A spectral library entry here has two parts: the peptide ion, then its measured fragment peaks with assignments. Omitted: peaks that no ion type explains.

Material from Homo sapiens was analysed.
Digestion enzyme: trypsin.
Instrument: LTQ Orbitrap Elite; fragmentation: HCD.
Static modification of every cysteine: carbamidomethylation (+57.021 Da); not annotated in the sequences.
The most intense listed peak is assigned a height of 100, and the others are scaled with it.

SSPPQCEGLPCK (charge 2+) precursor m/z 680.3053
129.102 = 3 y1-H2O
130.086 = 3 y1-NH3
133.043 = 1 immonium C(cam)
147.076 = 4 a2
147.112 = 7 y1
175.071 = 2 b2
195.113 = 2 internal PP
226.119 = 3 internal PQ
230.096 = 4 internal PC-CO
254.114 = 2 b3-H2O
258.091 = 8 internal PC
307.144 = 8 y2
323.171 = 3 internal PPQ
386.186 = 2 y3-H2O
404.196 = 38 y3
483.199 = 2 internal PPQC
487.215 = 2 y8-H2O²⁺
496.217 = 1 y8²⁺
517.278 = 2 y4
536.233 = 2 y9-NH3²⁺
544.746 = 21 y9²⁺
574.305 = 4 y5
584.761 = 1 y10-NH3²⁺
593.273 = 100 y10²⁺
612.243 = 4 internal PPQCE
669.264 = 5 internal PPQCEG
685.296 = 7 internal PQCEGL
703.348 = 2 y6
863.375 = 7 y7
974.402 = 2 y8-NH3
991.436 = 4 y8
1088.486 = 22 y9
1185.544 = 6 y10
Confidence: secure

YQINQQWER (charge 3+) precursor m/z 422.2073
136.075 = 100 immonium Y
159.091 = 30 immonium W
175.119 = 38 y1
237.111 = 7 y3-NH3²⁺
243.108 = 6 internal NQ
275.102 = 12 b2-NH3
286.150 = 15 y2-H2O
287.134 = 4 y2-NH3
292.129 = 73 b2
304.161 = 43 y2
356.193 = 5 internal QIN
364.674 = 4 y5-H2O²⁺
405.216 = 14 b3
490.240 = 69 y3
519.255 = 8 b4
601.277 = 21 y4-NH3
618.296 = 13 y4
Confidence: secure

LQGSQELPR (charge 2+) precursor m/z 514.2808
175.118 = 4 y1
186.086 = 2 internal QG
214.154 = 2 a2
225.123 = 8 b2-NH3
242.150 = 14 b2
255.111 = 1 internal QGS-H2O
255.144 = 7 y2-NH3
272.171 = 16 y2
273.118 = 2 internal QGS
299.169 = 2 b3
385.256 = 9 y3
402.162 = 2 internal GSQE
448.732 = 18 y8-H2O²⁺
496.283 = 1 y4-H2O
625.325 = 3 y5-NH3
642.357 = 7 y5
729.386 = 9 y6
768.399 = 3 y7-H2O
786.409 = 100 y7
896.450 = 1 y8-H2O
897.443 = 15 y8-NH3
914.468 = 10 y8
Confidence: secure